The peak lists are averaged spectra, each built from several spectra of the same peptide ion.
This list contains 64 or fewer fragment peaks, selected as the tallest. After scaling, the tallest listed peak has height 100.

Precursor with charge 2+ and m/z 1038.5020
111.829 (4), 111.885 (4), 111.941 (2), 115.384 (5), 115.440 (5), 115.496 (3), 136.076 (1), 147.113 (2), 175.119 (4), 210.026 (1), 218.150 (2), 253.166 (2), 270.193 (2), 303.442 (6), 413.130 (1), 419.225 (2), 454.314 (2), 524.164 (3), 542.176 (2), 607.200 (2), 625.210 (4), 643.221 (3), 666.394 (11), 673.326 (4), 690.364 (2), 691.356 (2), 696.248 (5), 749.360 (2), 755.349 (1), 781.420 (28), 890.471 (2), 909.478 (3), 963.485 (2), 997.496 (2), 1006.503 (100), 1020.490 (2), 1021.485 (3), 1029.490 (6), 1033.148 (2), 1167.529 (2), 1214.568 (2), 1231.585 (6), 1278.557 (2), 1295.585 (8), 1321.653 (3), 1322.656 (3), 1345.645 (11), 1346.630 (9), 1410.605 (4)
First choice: LRLAPDDQPWEM(+15.99)GFAASR
Match confidence: 0.90
Elemental formula: C91H138N26O28S
Explained intensity: 69%
Order taken from the database: L1-R2, L3-A4, P5-D6, P9-E11, M12-S17
Assignments: 175.119 y1, 253.166 b2-NH3, 270.193 b2, 454.314 b4, 666.394 b6, 691.356 y7-CH4SO, 755.349 y7, 781.420 b7, 909.478 b8, 1006.503 p-CH4SO^2, 1029.490 p-H2O^2, 1167.529 y10, 1231.585 y11-CH4SO, 1278.557 y11-NH3, 1295.585 y11, 1321.653 b11, 1322.656 b11 isotope, 1346.630 y12-CH4SO, 1410.605 y12

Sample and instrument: Sampled organism(s): Escherichia coli. Method used for fragmentation: HCD.